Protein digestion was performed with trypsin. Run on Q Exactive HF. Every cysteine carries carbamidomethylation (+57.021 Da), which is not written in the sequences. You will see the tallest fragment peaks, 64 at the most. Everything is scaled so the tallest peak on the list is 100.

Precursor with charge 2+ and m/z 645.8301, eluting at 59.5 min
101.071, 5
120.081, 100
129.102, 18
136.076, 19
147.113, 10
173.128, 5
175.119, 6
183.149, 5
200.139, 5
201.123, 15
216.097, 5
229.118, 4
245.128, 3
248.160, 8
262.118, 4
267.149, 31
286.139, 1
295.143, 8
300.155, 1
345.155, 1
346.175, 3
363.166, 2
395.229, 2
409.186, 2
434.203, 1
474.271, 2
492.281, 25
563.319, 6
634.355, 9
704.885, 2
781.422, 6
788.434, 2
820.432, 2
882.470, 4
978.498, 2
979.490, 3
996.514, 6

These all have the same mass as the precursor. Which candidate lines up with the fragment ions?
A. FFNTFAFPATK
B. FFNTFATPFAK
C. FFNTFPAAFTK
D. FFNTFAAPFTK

D
How many b and y ions does each candidate match? 9 for A, 8 for B, 9 for C and 11 for D.

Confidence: 0.99
Peak assignments: y1 +K at 147.113, y2 +T at 248.160, y3 +F at 395.229, y4 +P at 492.281, y5 +A at 563.319, y6 +A at 634.355, y7 +F at 781.422, y8 +T at 882.470, y9 +N at 996.514, b2 +FF at 295.143, b3 +N at 409.186, y1-H2O at 129.102, y4-H2O at 474.271, y9-H2O at 978.498, y9-NH3 at 979.490, a2 at 267.149, int(NT) at 216.097, int(PF) at 245.128, int(FN) at 262.118, int(FNT-H2O) at 345.155, int(PFT) at 346.175, int(FNT) at 363.166, int(NTFA) at 434.203, immonium F at 120.081